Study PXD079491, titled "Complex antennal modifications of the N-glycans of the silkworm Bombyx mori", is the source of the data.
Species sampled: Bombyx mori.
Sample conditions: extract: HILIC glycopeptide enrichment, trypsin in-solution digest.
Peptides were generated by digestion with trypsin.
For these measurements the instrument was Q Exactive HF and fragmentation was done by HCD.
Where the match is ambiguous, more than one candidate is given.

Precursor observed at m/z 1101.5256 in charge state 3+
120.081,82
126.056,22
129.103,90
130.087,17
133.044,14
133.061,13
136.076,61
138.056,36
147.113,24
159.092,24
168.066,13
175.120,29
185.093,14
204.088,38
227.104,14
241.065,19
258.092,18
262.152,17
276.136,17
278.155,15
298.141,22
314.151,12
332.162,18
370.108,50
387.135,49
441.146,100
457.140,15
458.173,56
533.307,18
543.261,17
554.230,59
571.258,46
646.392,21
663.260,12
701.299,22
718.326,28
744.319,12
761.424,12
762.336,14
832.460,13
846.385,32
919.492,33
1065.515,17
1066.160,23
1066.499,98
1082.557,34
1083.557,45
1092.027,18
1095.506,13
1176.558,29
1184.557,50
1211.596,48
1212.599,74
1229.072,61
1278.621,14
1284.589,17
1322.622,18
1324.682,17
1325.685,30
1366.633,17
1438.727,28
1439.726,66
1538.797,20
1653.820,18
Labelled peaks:
* 147.11 = y1 +K
* 278.16 = y2 +M
* 1278.62 = y10
* 1229.07 = y21^2+
* 1366.63 = y23^2+ +FQ
* 258.09 = b2 +C[+57.0215]P
* 387.14 = b3 +E
* 458.17 = b4 +A
* 571.26 = b5 +L
* 718.33 = b6 +F
* 846.39 = b7 +Q
* 129.10 = y1-H2O
* 130.09 = y1-NH3
* 1284.59 = y22-NH3^2+
* 133.04 = a1
* 543.26 = a5
* 1095.51 = precursor-H2O^3+
* 298.14 = internal-PEA
* 314.15 = internal-PSF-H2O
* 332.16 = internal-PSF
* 120.08 = F immonium
* 136.08 = Y immonium
Sequence: C[+57.0215]PEALFQPSFLGMESC[+57.0215]GIH[+57.0215]ETVYNSIMK (prob. 35%); alternatively C[+57.0215]PEALFQPSFLGMESC[+57.0215]GIHE[+57.0215]TVYNSIMK (prob. 5%); alternatively something else (prob. 60%)
Same sequence; the site is what is uncertain.
Measured neutral mass: 3301.555 Da